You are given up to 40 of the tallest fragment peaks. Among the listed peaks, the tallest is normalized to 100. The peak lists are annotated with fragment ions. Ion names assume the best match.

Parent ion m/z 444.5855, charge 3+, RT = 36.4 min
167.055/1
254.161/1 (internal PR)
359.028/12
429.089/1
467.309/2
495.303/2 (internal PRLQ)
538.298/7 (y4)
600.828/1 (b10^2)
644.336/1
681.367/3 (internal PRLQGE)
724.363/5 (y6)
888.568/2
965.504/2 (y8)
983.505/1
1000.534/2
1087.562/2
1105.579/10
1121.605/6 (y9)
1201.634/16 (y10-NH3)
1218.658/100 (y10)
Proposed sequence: LPRLQGEYRSL - 99%
Molecular formula: C59H98N18O17
Precursor error: -0.8 ppm
Backbone bonds with an ion: 6 of 10
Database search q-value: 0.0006
Protein: Tudor domain-containing protein 7 (TDRD7, Q8NHU6)

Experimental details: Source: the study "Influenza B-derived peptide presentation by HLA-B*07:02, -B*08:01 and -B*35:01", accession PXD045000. Species of origin: Homo sapiens. The sample: strain: C1R.B*07:02; material: B-lymphoblastoid cells; genotype: transfected with HLA-B*07:02; treatment: uninfected; extract: HLA class I peptides immunopurified with W6/32 antibody; fraction: pool 8. Prep note: protease digestion skipped. Instrument | Q Exactive.